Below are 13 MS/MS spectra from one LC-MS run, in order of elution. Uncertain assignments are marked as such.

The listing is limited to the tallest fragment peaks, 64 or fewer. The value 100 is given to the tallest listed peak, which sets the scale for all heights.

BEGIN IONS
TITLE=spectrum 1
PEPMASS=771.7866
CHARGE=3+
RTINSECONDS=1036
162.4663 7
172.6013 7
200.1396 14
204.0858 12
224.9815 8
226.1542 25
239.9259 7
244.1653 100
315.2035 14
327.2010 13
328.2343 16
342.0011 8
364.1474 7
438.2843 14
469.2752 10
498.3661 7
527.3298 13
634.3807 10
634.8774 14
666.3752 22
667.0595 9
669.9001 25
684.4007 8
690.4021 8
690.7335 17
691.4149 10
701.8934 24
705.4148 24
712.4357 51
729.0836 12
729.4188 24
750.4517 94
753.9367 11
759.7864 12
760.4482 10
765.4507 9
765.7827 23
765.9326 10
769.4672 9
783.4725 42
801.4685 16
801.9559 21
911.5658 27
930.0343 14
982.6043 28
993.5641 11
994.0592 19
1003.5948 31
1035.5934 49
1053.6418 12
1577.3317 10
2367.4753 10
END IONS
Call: KAKQASKKTAM(+15.99)AAAKAPTKAAPK
Certainty: 0.90
Elemental formula: C100H181N31O29S
Share of listed intensity explained: 67%
Cleavages seen: 11 of 22
Protein's organism: Homo sapiens
Observed mass: 2312.338 Da
Peak identities: 200.1396 b2, 226.1542 y2-H2O, 244.1653 y2, 315.2035 y3, 327.2010 internal-PTK, 328.2343 b3, 438.2843 b4-H2O, 469.2752 internal-PTKAA, 527.3298 b5, 666.3752 b13²⁺, 701.8934 b14²⁺, 712.4357 y7, 729.0836 y22³⁺, 729.4188 y22³⁺ 13C, 750.4517 precursor-CH4SO³⁺, 765.7827 precursor-H2O³⁺, 783.4725 y8, 801.4685 b16²⁺, 911.5658 y9, 982.6043 y10, 993.5641 y20²⁺, 994.0592 y20²⁺ 13C, 1035.5934 b21²⁺, 1053.6418 y11

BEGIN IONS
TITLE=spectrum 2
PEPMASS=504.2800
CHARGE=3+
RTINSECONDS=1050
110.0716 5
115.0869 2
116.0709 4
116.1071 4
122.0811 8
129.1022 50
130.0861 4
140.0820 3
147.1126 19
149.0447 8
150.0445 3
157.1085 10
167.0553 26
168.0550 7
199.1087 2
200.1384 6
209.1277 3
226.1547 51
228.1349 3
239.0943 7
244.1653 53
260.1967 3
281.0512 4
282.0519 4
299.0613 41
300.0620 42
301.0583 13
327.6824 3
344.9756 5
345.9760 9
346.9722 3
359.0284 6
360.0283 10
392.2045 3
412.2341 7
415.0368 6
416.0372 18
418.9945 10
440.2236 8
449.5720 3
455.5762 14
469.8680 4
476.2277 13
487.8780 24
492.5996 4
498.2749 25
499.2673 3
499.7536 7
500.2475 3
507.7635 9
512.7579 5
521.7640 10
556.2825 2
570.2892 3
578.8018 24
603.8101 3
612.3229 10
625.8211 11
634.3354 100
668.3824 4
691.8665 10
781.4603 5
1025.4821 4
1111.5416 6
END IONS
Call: RHGFREGTTPKPK
Certainty: 0.90
Elemental formula: C66H107N23O18
Share of listed intensity explained: 45%
Cleavages seen: 6 of 12
Protein's organism: Homo sapiens
Observed mass: 1509.818 Da
Peak identities: 110.0716 imm. H, 129.1022 y1-H2O, 130.0861 y1-NH3, 147.1126 y1, 226.1547 y2-H2O, 244.1653 y2, 327.6824 b5²⁺, 392.2045 b6²⁺, 498.2749 precursor-H2O³⁺, 512.7579 b9-H2O²⁺, 521.7640 b9²⁺, 570.2892 b10²⁺, 625.8211 b11-NH3²⁺, 634.3354 b11²⁺, 1025.4821 b9-NH3

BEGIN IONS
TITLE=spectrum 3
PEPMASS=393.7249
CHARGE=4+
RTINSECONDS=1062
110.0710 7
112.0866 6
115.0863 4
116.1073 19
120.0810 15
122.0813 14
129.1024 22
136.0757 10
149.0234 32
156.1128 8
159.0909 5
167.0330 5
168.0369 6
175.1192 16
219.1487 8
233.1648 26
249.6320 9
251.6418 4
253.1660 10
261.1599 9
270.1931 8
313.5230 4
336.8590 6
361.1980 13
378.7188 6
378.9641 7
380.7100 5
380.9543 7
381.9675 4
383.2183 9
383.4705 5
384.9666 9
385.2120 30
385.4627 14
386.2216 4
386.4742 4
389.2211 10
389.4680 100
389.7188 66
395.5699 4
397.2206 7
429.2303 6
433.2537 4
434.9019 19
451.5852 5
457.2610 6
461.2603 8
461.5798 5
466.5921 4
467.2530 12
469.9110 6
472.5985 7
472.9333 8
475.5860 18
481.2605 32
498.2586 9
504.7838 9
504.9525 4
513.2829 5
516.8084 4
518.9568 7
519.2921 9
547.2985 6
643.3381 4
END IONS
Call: IRYNSKRRHWR
Certainty: 0.85
Elemental formula: C69H110N28O15
Share of listed intensity explained: 43%
Cleavages seen: 7 of 10
Observed mass: 1570.870 Da
Peak identities: 110.0710 imm. H, 112.0866 imm. R-NH3, 136.0757 imm. Y, 159.0909 imm. W, 175.1192 y1, 249.6320 y3²⁺, 253.1660 b2-NH3, 270.1931 b2, 313.5230 y6³⁺, 361.1980 y2, 389.2211 precursor-H2O⁴⁺, 389.4680 precursor-NH3⁴⁺, 389.7188 precursor-NH3⁴⁺ 13C, 397.2206 y5-NH3²⁺, 433.2537 b3, 434.9019 y9³⁺, 466.5921 b10³⁺, 498.2586 y3, 504.7838 y7-NH3²⁺, 547.2985 b4, 643.3381 y9-NH3²⁺

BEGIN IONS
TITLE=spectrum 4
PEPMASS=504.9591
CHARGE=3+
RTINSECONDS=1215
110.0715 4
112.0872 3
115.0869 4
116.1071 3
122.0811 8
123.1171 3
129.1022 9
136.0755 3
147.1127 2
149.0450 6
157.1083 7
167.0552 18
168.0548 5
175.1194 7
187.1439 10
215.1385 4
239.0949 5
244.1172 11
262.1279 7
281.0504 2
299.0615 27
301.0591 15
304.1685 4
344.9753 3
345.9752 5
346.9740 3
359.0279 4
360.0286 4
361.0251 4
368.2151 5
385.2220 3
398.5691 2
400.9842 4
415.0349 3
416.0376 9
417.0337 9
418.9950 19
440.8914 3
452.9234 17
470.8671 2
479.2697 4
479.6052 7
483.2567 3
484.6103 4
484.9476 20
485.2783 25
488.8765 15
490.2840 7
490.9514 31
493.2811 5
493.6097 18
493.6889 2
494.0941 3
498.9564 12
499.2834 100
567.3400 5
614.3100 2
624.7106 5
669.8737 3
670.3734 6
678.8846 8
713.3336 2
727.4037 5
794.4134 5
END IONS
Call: unassigned
Observed mass: 1511.855 Da

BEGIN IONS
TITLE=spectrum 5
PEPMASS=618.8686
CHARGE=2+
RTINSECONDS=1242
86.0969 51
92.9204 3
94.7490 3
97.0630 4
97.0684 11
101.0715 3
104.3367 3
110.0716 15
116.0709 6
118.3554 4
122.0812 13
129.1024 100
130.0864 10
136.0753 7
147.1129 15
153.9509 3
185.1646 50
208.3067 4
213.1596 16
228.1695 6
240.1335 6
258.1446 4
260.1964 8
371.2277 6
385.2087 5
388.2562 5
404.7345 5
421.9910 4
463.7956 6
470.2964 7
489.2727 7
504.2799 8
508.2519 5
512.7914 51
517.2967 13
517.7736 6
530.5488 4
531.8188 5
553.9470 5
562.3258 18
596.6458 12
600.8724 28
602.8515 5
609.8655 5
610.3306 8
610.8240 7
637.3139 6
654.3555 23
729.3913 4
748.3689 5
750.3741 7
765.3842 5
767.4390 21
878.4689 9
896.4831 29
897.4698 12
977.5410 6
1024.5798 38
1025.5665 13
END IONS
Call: IVKEIHEQLK
Certainty: 0.99
Elemental formula: C56H97N15O16
Share of listed intensity explained: 72%
Cleavages seen: 9 of 9
Protein's organism: Homo sapiens
Observed mass: 1235.723 Da
Peak identities: 86.0969 imm. L/I, 101.0715 imm. Q, 110.0716 imm. H, 129.1024 y1-H2O, 130.0864 y1-NH3, 147.1129 y1, 185.1646 a2, 213.1596 b2, 228.1695 internal-VK, 240.1335 internal-KE-H2O, 258.1446 internal-KE, 260.1964 y2, 371.2277 y3-NH3, 388.2562 y3, 470.2964 b4, 489.2727 b8²⁺, 504.2799 y8-NH3²⁺, 508.2519 internal-IHEQ, 512.7914 y8²⁺, 517.2967 y4, 562.3258 y9²⁺, 609.8655 precursor-H2O²⁺, 654.3555 y5, 767.4390 y6, 878.4689 y7-H2O, 896.4831 y7, 977.5410 b8, 1024.5798 y8

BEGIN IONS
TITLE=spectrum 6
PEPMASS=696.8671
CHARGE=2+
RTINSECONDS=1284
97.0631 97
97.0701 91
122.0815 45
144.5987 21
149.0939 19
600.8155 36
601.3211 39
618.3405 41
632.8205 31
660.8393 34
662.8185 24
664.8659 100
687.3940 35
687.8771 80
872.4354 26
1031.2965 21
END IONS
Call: NHRLPAAESLAVD
Certainty: 0.50
Observed mass: 1391.720 Da
Peak identities: 601.3211 b5-NH3, 618.3405 b5, 872.4354 y9

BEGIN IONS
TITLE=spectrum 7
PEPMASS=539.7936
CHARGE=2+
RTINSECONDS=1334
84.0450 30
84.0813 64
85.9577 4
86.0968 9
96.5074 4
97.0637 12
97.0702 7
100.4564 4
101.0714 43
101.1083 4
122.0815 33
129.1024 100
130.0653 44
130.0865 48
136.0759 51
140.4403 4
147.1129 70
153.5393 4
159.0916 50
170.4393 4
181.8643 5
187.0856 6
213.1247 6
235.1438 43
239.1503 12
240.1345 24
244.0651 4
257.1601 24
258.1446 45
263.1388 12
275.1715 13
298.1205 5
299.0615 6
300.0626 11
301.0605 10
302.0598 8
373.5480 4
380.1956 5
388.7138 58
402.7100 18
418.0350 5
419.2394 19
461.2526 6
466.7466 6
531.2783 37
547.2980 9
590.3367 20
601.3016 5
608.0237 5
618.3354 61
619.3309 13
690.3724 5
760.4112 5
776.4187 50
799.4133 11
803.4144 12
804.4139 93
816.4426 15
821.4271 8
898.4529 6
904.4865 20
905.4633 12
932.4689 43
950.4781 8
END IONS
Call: YVRQAWQK
Certainty: 0.85
Elemental formula: C50H75N15O12
Share of listed intensity explained: 71%
Cleavages seen: 6 of 7
Protein's organism: Homo sapiens
Observed mass: 1077.573 Da
Peak identities: 84.0450 imm. Q-NH3, 84.0813 imm. K-NH3, 101.0714 imm. Q, 101.1083 imm. K, 129.1024 y1-H2O, 130.0865 y1-NH3, 136.0759 imm. Y, 147.1129 y1, 159.0916 imm. W, 235.1438 a2, 257.1601 y2-H2O, 258.1446 y2-NH3, 263.1388 b2, 275.1715 y2, 402.7100 b6²⁺, 419.2394 b3, 461.2526 y3, 531.2783 precursor-NH3²⁺, 547.2980 b4, 590.3367 a5, 618.3354 b5, 776.4187 a6, 799.4133 y6-NH3, 804.4139 b6, 816.4426 y6, 932.4689 b7

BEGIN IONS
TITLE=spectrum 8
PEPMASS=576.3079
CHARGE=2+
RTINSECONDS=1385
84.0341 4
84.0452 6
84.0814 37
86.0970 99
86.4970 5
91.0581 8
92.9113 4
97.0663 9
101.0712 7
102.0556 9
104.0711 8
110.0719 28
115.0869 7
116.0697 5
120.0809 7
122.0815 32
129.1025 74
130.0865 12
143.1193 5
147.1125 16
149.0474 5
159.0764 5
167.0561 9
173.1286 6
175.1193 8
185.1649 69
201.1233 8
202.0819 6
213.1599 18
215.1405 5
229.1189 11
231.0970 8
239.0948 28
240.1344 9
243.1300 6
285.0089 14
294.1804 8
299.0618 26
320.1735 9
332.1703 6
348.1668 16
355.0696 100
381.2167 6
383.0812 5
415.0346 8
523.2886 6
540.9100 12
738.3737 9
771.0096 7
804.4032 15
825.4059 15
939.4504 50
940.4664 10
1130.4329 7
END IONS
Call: IVNSAQTGSFK
Certainty: 0.85
Elemental formula: C50H82N14O17
Share of listed intensity explained: 47%
Cleavages seen: 6 of 10
Protein's organism: Homo sapiens
Observed mass: 1150.601 Da
Peak identities: 84.0452 imm. Q-NH3, 84.0814 imm. K-NH3, 86.0970 imm. L/I, 101.0712 imm. Q, 120.0809 imm. F, 129.1025 y1-H2O, 130.0865 y1-NH3, 147.1125 y1, 185.1649 a2, 213.1599 b2, 294.1804 y2, 381.2167 y3, 738.3737 y7, 825.4059 y8, 939.4504 y9

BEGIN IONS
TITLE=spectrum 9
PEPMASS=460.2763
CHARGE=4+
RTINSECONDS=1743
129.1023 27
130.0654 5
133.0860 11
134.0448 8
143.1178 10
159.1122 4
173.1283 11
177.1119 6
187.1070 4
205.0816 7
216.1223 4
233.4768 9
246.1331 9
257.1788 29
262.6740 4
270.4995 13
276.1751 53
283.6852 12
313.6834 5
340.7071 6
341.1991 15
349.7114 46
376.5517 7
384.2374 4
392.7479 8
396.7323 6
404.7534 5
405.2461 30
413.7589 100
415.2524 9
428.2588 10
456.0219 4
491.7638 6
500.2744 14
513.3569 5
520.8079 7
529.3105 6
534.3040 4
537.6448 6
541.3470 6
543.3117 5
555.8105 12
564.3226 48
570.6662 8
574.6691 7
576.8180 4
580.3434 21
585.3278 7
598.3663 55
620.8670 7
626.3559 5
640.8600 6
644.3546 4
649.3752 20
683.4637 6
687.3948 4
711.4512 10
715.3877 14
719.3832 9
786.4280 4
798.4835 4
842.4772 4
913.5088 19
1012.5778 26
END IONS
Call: VARTIGISVDPRRRNK
Certainty: 0.90
Elemental formula: C77H140N30O22
Share of listed intensity explained: 56%
Cleavages seen: 7 of 15
Protein's organism: Homo sapiens
Observed mass: 1837.076 Da
Peak identities: 129.1023 y1-H2O, 143.1178 a2, 159.1122 internal-SV-CO, 187.1070 internal-SV, 276.1751 y6³⁺, 376.5517 y9³⁺, 405.2461 y6-NH3²⁺, 413.7589 y6²⁺, 428.2588 b4, 456.0219 precursor-NH3⁴⁺, 520.8079 y8²⁺, 541.3470 b5, 555.8105 y9-NH3²⁺, 564.3226 y9²⁺, 580.3434 y15³⁺, 598.3663 b6, 620.8670 y10²⁺, 640.8600 y11-NH3²⁺, 649.3752 y11²⁺, 711.4512 b7, 798.4835 b8, 1012.5778 b10

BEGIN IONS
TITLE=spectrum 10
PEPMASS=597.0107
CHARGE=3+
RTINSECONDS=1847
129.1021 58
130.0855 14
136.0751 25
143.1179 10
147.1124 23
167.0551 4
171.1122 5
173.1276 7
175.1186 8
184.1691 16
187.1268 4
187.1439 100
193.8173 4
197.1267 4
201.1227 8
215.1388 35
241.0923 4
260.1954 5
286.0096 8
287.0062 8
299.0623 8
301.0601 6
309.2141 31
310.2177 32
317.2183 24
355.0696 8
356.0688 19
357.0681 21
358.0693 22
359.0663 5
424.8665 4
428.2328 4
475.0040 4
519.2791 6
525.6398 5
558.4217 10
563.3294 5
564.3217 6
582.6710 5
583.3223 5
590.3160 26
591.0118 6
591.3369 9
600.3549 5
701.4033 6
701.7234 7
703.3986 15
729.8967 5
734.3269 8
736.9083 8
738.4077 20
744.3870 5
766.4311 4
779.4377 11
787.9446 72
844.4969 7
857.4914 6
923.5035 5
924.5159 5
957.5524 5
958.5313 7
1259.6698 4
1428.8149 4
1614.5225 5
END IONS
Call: TLVTRTQGTKIASDGLK
Certainty: 0.99
Elemental formula: C76H137N23O26
Share of listed intensity explained: 60%
Cleavages seen: 11 of 16
Protein's organism: Homo sapiens
Observed mass: 1788.010 Da
Peak identities: 129.1021 y1-H2O, 130.0855 y1-NH3, 143.1179 internal-GL-CO, 147.1124 y1, 171.1122 internal-GL, 173.1276 internal-VT-CO, 187.1439 a2, 197.1267 b2-H2O, 201.1227 internal-VT, 215.1388 b2, 260.1954 y2, 317.2183 y3, 519.2791 y5, 563.3294 y16³⁺, 590.3160 y6, 591.0118 precursor-H2O³⁺, 591.3369 precursor-NH3³⁺, 600.3549 b11²⁺, 703.3986 y7, 729.8967 y14-NH3²⁺, 736.9083 b14²⁺, 738.4077 y14²⁺, 779.4377 y15-NH3²⁺, 787.9446 y15²⁺, 844.4969 y16²⁺, 857.4914 b8, 958.5313 b9

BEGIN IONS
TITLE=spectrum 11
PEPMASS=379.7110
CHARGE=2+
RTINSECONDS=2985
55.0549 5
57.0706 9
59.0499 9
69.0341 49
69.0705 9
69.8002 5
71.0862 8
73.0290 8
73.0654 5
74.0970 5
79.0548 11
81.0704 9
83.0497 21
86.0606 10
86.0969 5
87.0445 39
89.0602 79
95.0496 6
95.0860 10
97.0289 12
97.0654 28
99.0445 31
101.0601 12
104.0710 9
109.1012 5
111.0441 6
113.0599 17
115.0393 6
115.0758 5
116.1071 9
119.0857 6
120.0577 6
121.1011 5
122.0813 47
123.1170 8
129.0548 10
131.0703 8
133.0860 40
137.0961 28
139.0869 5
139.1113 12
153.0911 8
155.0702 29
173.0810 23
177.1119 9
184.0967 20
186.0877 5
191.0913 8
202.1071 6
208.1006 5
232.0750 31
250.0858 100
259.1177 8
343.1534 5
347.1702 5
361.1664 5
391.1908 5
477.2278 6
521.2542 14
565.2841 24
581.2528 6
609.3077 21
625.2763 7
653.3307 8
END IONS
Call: unknown
Observed mass: 757.407 Da

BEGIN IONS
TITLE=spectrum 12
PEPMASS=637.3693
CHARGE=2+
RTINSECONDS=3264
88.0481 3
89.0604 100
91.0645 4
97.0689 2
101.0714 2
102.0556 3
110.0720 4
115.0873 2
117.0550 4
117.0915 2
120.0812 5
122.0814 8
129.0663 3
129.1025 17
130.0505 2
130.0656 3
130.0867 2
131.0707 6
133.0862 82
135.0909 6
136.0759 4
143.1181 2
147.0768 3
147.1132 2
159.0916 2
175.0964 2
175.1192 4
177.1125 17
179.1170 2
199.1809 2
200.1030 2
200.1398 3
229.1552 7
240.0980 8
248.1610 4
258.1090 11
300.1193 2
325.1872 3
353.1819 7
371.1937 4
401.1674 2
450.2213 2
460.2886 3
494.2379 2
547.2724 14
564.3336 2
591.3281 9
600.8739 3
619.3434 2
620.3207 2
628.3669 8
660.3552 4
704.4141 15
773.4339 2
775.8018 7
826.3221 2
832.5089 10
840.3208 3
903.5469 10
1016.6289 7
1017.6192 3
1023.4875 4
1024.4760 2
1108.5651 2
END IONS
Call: EQLAKLMATLR
Certainty: 0.98
Elemental formula: C55H100N16O16S
Share of listed intensity explained: 22%
Cleavages seen: 7 of 10
Protein's organism: Homo sapiens
Observed mass: 1272.724 Da
Peak identities: 101.0714 imm. Q, 102.0556 a1, 175.1192 y1, 240.0980 b2-H2O, 258.1090 b2, 353.1819 b3-H2O, 371.1937 b3, 460.2886 y4, 564.3336 y10-NH3²⁺, 591.3281 y5, 628.3669 precursor-H2O²⁺, 704.4141 y6, 832.5089 y7, 903.5469 y8, 1016.6289 y9

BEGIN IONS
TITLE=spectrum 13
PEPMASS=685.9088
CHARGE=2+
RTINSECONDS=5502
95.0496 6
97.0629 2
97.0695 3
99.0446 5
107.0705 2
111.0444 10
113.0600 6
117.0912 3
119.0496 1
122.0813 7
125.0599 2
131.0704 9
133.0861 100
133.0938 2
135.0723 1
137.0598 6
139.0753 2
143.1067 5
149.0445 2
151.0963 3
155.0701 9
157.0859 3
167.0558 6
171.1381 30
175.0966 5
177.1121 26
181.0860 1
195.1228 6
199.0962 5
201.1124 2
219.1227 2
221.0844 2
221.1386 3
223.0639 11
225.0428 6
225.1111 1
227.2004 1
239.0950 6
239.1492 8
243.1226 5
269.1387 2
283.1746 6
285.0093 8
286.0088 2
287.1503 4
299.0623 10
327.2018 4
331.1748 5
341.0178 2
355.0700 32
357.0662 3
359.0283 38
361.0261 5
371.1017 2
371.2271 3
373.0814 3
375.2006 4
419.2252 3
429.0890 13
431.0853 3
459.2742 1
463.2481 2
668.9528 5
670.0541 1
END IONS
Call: unknown
Observed mass: 1369.803 Da

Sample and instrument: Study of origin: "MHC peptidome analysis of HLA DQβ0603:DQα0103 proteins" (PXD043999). Source species: Homo sapiens. HLA class II DQB1*06:03:DQA1*01:03 proteins were purified from two EBV-transformed B cell lines and their bound peptides were identified by LC-MS/MS. The question is which HLA class I derived peptides are presented, in a line strongly reactive to a patient serum versus a weakly reactive one. Sample details: material: EBV-transformed B cell line, HLA-DQ peptidome. Was there a digestion step? No, the peptides were measured without protease treatment. MS2 spectra: HCD, acquired on Q Exactive.